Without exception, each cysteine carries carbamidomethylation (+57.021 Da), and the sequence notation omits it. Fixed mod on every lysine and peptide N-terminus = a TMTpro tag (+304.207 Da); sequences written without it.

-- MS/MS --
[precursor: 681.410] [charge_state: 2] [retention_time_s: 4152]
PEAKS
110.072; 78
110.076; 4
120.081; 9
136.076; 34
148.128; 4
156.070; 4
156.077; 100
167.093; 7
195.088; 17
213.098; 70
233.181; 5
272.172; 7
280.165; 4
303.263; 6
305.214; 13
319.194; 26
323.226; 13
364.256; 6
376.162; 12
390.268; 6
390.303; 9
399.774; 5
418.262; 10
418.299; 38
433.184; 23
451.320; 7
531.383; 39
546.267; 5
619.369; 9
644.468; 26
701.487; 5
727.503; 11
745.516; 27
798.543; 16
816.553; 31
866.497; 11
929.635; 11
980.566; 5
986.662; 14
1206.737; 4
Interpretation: LLLTAIGYGH - 0.99
Modified residues: only the fixed ones
Bonds covered: 9 of 9
Assigned peaks: 110.072 [imm(H)], 136.076 [imm(Y)], 156.077 [y1], 195.088 [y2-H2O], 213.098 [y2], 305.214 [intact tag], 376.162 [y3], 390.303 [a1], 418.299 [b1], 433.184 [y4], 531.383 [b2], 546.267 [y5], 644.468 [b3], 727.503 [b4-H2O], 745.516 [b4], 798.543 [b5-H2O], 816.553 [b5], 929.635 [b6], 986.662 [b7], 1206.737 [b9]

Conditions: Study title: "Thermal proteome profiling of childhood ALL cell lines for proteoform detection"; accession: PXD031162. Source species: Homo sapiens. The sample: material: cells; health: childhood B cell precursor acute lymphoblastic leukemia; extract: soluble protein after heat treatment; fraction: 55. Protease: trypsin. Instrument: Q Exactive HF; fragmentation: HCD.